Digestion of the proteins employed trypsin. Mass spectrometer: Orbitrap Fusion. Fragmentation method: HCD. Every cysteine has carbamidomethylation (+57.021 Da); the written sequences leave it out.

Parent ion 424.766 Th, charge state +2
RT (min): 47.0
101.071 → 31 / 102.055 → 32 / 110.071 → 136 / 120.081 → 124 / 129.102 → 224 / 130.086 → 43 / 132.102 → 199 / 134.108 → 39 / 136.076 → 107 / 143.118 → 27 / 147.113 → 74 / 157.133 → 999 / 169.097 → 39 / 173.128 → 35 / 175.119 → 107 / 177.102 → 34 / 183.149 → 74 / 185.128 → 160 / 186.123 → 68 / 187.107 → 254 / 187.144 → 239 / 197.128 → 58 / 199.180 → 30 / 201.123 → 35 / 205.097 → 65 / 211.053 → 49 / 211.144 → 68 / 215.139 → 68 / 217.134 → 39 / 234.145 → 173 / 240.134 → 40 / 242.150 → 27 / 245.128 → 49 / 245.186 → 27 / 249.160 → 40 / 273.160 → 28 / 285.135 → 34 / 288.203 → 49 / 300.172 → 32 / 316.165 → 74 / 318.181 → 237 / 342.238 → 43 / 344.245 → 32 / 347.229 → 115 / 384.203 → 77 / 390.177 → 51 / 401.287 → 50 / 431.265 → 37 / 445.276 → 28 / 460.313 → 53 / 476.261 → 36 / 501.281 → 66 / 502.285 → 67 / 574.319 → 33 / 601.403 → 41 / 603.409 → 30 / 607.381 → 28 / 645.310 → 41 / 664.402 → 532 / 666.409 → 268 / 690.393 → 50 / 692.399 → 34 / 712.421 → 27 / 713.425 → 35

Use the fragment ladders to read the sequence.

The neutral mass is 847.517 Da for the 2+ precursor at m/z 424.766.

y ions, from the C-terminus, starting at water plus a proton (19.018):
y1 147.113: +128.095 = K
y2 234.145: +87.032 = S
y3 347.229: +113.084 = L/I
y4 460.313: +113.084 = L/I
y5 607.381: +147.068 = F
y6 664.402: +57.021 = G
Taking the last y ion from MH+ leaves 184.12 = a gap (could be A + L/I, in either order)

Start at 1.007 (a proton) and follow the b series from the N-terminus:
b2 185.128: +184.121 = a gap (could be A + L/I, in either order)
b3 242.150: +57.022 = G

Reading, N- to C-terminus: <gap 184.121>GFLLSK (unresolved stretches are given as masses). L is written for L/I.

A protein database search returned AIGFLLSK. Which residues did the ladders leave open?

- AI: calculated 184.121, observed 184.121
Total: 847.517 Da calculated, 847.517 Da from the precursor.

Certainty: 99%
Fragment annotation:
ion	m/z
Imm-F	120.081
y1-H2O	129.102
y1-NH3	130.086
y1	147.113
a2	157.133
b2	185.128
y2	234.145
b3	242.150
internal IGF	318.181
y3	347.229
internal IGFL	431.265
y4	460.313
y5	607.381
y6	664.402